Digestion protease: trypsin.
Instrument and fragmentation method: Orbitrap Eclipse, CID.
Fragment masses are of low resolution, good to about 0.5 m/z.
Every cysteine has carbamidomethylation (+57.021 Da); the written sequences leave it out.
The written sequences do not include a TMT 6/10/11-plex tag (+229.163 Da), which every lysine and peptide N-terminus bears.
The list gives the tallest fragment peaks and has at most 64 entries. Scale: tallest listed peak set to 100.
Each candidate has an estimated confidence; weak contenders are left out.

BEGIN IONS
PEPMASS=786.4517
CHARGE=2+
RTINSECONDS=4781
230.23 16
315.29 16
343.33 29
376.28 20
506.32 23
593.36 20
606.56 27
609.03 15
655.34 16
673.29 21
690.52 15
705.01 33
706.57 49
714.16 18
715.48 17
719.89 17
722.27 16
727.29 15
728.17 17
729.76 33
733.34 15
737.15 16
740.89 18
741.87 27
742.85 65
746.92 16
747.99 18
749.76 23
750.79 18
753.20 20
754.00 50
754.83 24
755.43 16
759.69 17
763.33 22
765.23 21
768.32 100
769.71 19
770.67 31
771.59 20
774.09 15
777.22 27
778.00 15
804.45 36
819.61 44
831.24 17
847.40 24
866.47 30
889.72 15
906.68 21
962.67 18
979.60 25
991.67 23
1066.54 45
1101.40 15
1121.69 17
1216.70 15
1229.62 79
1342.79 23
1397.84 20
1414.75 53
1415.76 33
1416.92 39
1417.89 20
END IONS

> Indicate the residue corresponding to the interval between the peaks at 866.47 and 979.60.
The spacing comes out at 113.13. That corresponds to leucine or isoleucine (L/I), residue mass 113.08.

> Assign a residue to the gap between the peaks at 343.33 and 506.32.
A gap of 162.99 fits tyrosine (Y), residue mass 163.06.

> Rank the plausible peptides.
{"LYSLLSQSIYR": "99%"}

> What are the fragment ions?
y6 753.20; y7 866.47; y8 979.60; y9 1066.54; y10 1229.62; b1 343.33; b2 506.32; b3 593.36; b4 706.57; b5 819.61; b6 906.68; b8 1121.69; b10 1397.84; b9-H2O 1216.70; a1 315.29

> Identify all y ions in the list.
y6, y7, y8, y9 and y10.